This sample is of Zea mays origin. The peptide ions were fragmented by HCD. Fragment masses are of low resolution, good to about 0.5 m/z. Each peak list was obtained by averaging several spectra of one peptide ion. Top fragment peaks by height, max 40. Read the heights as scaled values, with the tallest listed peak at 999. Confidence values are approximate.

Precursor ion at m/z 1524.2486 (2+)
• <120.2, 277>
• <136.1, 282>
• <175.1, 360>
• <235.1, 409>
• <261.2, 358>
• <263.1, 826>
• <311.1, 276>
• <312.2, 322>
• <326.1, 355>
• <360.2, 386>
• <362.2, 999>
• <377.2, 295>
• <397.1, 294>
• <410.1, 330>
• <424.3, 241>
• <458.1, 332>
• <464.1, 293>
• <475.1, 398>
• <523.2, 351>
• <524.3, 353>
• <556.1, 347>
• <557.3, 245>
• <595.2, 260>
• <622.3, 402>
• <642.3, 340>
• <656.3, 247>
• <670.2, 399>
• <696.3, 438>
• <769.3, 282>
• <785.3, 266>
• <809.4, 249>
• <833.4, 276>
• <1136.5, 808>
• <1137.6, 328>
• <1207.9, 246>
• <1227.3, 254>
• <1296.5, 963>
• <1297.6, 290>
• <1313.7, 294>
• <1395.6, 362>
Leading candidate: YVVLFFYPLDFTFVC(+57.02)PTEITAFSDR (prob. 99%)
Elemental formula: C148H207N29O39S
Intensity explained: 55%
Residues whose order the peaks leave open: Y1-V2, Y7-F13, P16-E18, S23-D24
Peaks accounted for: y_1 = 175.1, y_3 = 377.2, y_4 = 524.3, y_5 = 595.2, y_6 = 696.3, y_7 = 809.4, y_10 = 1136.5, y_11 = 1296.5, y_12 = 1395.6, b_2 = 263.1, b_3 = 362.2, b_4 = 475.1, b_5 = 622.3, b_6 = 769.3, a_2 = 235.1, immonium F = 120.2, y_10 13C = 1137.6, y_11 13C = 1297.6